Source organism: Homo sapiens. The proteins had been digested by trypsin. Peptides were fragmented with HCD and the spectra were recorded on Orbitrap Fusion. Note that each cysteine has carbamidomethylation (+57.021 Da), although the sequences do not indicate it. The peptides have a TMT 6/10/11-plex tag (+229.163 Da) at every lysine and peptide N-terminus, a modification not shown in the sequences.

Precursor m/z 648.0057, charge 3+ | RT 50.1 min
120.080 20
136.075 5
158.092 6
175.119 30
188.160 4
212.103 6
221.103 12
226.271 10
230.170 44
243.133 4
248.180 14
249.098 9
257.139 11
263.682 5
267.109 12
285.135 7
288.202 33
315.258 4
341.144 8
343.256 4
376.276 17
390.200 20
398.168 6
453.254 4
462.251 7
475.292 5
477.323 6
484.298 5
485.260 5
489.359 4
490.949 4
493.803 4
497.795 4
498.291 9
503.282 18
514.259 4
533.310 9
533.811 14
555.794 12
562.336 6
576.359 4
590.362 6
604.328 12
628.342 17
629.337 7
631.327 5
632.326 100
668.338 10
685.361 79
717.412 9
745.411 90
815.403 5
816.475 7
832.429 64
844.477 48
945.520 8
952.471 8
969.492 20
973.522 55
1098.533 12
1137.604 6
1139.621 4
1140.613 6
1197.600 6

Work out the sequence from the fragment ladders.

Precursor: m/z 648.0057; charge: 3+; neutral mass: 1940.995 Da.

For the y series, read from the C-terminus and start from water plus a proton (19.018):
y1 175.119: +156.101 = R
y2 288.202: +113.083 = L/I
y(n) 628.342: +340.140 = a stretch of undetermined residues
y(n) 685.361: +57.019 = G
y(n) 832.429: +147.068 = F
y(n) 969.492: +137.063 = H
y(n) 1098.533: +129.041 = E
y(n) 1197.600: +99.067 = V
Between the last y ion and the whole peptide (MH+): 744.40 = a stretch of undetermined residues

b ions in order from the N-terminus, measured from a proton (1.007):
b1 390.200: +389.193 = C(+57.02) with the terminal +229.16
b2 503.282: +113.082 = L/I
b3 632.326: +129.044 = E
b4 745.411: +113.085 = L/I
b5 844.477: +99.066 = V
b6 973.522: +129.045 = E

The steps fix CLELVEHFG[340.140]LR, where a mass stands for residues that they leave open. Any L could be I.

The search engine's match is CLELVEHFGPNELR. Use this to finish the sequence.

PNE weighs 340.138, for the gap of 340.140.
Peptide mass: 1940.998 Da (calculated).

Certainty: 99%
Marked peaks:
120.080 → immonium F
158.092 → y1-NH3
175.119 → y1
212.103 → internal-PN
230.170 → cleaved tag
243.133 → internal-LE
249.098 → internal-EH-H2O
257.139 → y4-H2O²⁺
267.109 → internal-EH
285.135 → internal-HF
288.202 → y2
341.144 → internal-PNE
390.200 → b1
398.168 → internal-GPNE
475.292 → a2
503.282 → b2
514.259 → y4-NH3
555.794 → b7²⁺
604.328 → a3
628.342 → y5
632.326 → b3
668.338 → y6-NH3
685.361 → y6
717.412 → a4
745.411 → b4
815.403 → y7-NH3
832.429 → y7
844.477 → b5
945.520 → a6
952.471 → y8-NH3
969.492 → y8
973.522 → b6
1098.533 → y9
1197.600 → y10